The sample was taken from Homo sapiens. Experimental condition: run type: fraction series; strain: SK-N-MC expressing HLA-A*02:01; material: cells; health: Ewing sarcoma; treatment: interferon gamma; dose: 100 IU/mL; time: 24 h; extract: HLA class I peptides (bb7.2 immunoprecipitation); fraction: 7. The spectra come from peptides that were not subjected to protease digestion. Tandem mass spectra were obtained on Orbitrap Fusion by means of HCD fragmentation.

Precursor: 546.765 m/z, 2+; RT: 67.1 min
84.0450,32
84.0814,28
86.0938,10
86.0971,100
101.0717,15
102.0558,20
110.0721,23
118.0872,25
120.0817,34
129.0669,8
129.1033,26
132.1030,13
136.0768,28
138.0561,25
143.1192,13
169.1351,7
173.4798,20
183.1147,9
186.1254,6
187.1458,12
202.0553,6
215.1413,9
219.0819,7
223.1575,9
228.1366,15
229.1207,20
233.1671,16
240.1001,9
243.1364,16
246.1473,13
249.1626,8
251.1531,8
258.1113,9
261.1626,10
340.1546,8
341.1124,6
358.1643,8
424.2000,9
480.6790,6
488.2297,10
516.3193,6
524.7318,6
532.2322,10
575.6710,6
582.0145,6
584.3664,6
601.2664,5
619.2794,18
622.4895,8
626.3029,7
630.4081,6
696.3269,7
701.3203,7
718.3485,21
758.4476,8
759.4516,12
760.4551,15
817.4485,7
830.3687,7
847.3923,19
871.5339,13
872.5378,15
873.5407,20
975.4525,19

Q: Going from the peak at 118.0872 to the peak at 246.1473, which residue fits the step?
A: A residue mass of 128.0586, that of glutamine (Q), matches the observed gap of 128.0601.

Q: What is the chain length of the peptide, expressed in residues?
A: Length: 9 residues.

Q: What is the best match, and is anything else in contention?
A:
#1 FLENDVEQV [high]

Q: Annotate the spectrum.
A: 84.0450 (E-H2O immonium), 86.0971 (L/I immonium), 101.0717 (Q immonium), 102.0558 (E immonium), 118.0872 (y1), 120.0817 (F immonium), 228.1366 (y2-H2O), 229.1207 (y2-NH3), 233.1671 (a2), 246.1473 (y2), 261.1626 (b2), 358.1643 (y3-NH3), 601.2664 (b5-H2O), 619.2794 (b5), 701.3203 (b6-NH3), 718.3485 (b6), 830.3687 (b7-NH3), 847.3923 (b7), 975.4525 (b8)

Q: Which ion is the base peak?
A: m/z 86.0971 is due to L/I immonium, that is, the immonium ion of leucine or isoleucine.